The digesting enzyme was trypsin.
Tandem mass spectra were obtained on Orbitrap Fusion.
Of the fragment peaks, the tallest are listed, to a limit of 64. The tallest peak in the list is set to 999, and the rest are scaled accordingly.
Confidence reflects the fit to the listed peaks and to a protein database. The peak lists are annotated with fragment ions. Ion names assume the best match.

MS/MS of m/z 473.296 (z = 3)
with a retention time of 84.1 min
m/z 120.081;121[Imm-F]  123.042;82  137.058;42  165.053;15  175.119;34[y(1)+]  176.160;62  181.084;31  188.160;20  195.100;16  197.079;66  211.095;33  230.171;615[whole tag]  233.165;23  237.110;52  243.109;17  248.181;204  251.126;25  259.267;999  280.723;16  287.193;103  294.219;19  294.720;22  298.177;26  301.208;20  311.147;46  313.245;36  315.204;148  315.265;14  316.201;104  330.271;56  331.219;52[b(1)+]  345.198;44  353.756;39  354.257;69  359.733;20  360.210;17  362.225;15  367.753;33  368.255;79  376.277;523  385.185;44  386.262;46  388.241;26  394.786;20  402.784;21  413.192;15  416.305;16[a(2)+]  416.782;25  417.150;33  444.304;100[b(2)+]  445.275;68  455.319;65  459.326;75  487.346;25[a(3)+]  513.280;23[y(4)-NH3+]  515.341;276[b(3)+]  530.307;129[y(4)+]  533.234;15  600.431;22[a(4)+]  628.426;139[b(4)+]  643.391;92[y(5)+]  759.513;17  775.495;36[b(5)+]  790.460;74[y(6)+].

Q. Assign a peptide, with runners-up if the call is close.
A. (tmt)-TIAIFINQIR
Probability: 99%

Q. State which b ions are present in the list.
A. b1, b2, b3, b4 and b5.

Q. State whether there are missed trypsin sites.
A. Zero missed sites.